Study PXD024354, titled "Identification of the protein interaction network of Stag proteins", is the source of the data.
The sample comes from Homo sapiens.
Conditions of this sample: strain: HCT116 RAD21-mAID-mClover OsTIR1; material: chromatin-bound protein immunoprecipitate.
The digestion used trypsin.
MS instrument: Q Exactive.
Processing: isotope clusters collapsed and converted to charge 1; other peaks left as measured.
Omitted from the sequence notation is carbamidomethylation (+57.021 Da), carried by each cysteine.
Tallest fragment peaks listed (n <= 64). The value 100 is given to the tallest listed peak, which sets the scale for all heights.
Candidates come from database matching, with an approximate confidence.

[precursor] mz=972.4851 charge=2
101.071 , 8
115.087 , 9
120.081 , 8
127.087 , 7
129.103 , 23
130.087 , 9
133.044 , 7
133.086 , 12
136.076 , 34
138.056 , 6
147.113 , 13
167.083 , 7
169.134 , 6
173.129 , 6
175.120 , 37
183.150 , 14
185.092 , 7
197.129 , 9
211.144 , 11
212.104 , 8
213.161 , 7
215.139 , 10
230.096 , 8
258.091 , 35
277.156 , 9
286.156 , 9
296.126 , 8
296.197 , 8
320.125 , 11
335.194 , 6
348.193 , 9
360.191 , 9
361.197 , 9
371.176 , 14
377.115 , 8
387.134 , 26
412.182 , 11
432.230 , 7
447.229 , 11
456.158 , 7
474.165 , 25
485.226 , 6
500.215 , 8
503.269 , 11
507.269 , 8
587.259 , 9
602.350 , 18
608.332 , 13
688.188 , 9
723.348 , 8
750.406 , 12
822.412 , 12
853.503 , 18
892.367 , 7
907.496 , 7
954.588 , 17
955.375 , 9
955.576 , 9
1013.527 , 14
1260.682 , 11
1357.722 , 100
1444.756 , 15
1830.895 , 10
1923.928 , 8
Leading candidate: IPCESPPLEVVDTTASTK
Estimated probability: 99%
Lower-ranked matches: none
Modifications: only the fixed ones
Calculated mass: 1942.9558 Da
Precursor mass error: -0.1 ppm
Explained intensity: 42%
From protein: Proliferation marker protein Ki-67 (MKI67, P46013)
Location: 2704-2721
Organism: Homo sapiens
Measured neutral mass: 1942.956 Da
Ion assignments:
129.103 → y1-H2O
130.087 → y1-NH3
133.044 → imm. C(cam)
147.113 → y1
183.150 → a2
211.144 → b2
335.194 → y3
371.176 → b3
377.115 → internal CES
387.134 → internal PCE
474.165 → internal PCES
500.215 → b4
507.269 → y5
587.259 → b5
608.332 → y6
723.348 → y7
822.412 → y8
1260.682 → y12
1357.722 → y13
1444.756 → y14
1830.895 → y17